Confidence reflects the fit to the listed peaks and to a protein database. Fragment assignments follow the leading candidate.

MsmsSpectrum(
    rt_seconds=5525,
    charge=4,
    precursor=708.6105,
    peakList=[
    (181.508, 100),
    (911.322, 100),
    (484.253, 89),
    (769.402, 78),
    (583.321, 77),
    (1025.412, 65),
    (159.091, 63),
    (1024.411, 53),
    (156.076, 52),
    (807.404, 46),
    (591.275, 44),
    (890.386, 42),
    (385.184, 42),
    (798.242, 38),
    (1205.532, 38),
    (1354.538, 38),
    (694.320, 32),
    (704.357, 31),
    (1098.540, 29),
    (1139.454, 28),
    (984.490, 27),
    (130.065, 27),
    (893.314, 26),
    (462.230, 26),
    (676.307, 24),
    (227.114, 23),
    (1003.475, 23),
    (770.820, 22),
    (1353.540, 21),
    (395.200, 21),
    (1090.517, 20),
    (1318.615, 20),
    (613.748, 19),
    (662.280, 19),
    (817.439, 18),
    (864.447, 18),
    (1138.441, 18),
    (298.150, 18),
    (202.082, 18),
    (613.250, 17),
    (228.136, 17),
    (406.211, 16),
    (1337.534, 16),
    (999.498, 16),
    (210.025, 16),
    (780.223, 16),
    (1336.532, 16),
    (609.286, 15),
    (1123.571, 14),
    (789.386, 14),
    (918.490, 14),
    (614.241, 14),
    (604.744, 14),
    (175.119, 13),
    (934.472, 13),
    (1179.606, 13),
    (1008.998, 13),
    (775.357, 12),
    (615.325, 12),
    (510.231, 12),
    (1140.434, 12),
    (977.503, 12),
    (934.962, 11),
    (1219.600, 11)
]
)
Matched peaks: 175.119 -> y1 +R; 462.230 -> y4 +GET; 591.275 -> y5 +E; 704.357 -> y6 +L; 817.439 -> y7 +L; 918.490 -> y8 +T; 1219.600 -> y10 +DW; 406.211 -> b3 +NKY; 864.447 -> b15++; 999.498 -> b17-NH3++; 159.091 -> imm W
Potential peptides:
1) NKYPALTKPENQDIDWTLLEGETR [0.90]
Share of listed intensity explained: 15% | Protein match: Plastin-3 (PLS3, P13797) | Residues: 375-398 | Taxon: Homo sapiens | Measured neutral mass: 2830.413 Da | Specificity: one end was not made by the enzyme | Order taken from the database: N1-Y3, P4-I14, G21-T23

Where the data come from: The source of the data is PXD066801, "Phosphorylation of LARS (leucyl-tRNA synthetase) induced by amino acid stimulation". Sample organism: Homo sapiens. Experimental condition: strain: HEK293T; material: cells; genotype: overexpression of FLAG-tagged LARS; extract: anti-FLAG affinity purification, in-gel digest of LARS band. Proteins were cut into peptides with trypsin. The instrument in this experiment was Orbitrap Eclipse.